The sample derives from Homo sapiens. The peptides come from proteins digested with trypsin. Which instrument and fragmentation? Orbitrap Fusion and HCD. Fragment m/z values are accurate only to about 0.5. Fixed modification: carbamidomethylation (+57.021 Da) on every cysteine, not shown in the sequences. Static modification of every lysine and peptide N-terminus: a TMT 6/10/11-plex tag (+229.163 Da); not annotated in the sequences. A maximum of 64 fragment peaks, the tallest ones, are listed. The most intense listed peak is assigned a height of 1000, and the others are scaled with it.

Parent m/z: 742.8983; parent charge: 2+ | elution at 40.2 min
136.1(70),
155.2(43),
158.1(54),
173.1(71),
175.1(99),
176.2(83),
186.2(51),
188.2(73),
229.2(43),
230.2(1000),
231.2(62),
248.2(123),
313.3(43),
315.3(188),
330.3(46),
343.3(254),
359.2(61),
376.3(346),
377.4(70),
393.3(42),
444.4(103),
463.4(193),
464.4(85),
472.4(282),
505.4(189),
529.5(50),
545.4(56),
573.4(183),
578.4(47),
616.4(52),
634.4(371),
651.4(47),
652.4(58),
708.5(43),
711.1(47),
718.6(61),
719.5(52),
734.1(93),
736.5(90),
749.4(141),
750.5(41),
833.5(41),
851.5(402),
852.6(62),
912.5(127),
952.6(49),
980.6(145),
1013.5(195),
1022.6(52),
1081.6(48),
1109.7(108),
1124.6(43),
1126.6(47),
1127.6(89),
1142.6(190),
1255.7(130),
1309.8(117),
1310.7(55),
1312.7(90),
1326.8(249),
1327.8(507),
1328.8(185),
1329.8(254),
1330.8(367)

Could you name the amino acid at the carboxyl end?
That is lysine (K).

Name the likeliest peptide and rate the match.
LETYDEEK - 0.99

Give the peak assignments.
136.1 → immonium Y
315.3 → a1
343.3 → b1
359.2 → y1-NH3
376.3 → y1
377.4 → y1 isotope
444.4 → a2
472.4 → b2
505.4 → y2
545.4 → a3
573.4 → b3
616.4 → y3-H2O
634.4 → y3
708.5 → a4
734.1 → precursor-H2O 2+
736.5 → b4
749.4 → y4
750.5 → y4 isotope
833.5 → b5-H2O
851.5 → b5
852.6 → b5 isotope
912.5 → y5
952.6 → a6
980.6 → b6
1013.5 → y6
1081.6 → a7
1109.7 → b7
1124.6 → y7-H2O
1142.6 → y7

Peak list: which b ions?
b1, b2, b3, b4, b5, b6 and b7.

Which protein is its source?
Serine protease FAM111B (FAM111B, Q6SJ93), residues 710 to 717.

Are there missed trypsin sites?
Missed sites: 0.

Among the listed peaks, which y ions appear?
y1, y2, y3, y4, y5, y6 and y7.